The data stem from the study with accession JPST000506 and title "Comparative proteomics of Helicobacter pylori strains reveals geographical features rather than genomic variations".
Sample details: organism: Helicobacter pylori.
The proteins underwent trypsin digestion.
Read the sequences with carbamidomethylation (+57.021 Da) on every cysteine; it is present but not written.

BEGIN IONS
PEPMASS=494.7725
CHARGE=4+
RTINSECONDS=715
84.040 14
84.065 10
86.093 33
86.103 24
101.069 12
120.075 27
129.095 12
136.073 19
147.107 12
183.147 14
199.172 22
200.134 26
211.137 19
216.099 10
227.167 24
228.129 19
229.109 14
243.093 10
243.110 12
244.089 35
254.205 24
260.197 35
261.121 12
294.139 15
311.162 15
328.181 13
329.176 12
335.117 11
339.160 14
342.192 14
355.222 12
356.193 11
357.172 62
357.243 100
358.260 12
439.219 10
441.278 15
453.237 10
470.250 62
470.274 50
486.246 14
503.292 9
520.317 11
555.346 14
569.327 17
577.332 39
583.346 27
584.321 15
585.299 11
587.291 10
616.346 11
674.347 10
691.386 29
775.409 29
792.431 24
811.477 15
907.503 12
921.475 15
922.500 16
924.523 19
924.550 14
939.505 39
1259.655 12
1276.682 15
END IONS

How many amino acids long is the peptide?
17 residues.

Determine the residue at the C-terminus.
Lysine, K.

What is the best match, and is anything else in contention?
IIQDLVQNIFTNGYPLK, 99%

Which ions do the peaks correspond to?
260.197  y2+
357.243  y3+
520.317  y4+
577.332  y5+
691.386  y6+
792.431  y7+
939.505  y8+
470.250  y8++
583.346  b5+
924.523  b8+
503.292  y4-NH3+
674.347  y6-NH3+
775.409  y7-NH3+
921.475  y8-H2O+
1276.682  y11-H2O+
453.237  b4-NH3+
907.503  b8-NH3+
356.193  internal QNI
136.073  imm Y

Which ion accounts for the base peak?
The annotation at m/z 357.243 is y3+, which stands for the last 3 residues (PLK), charge 1+.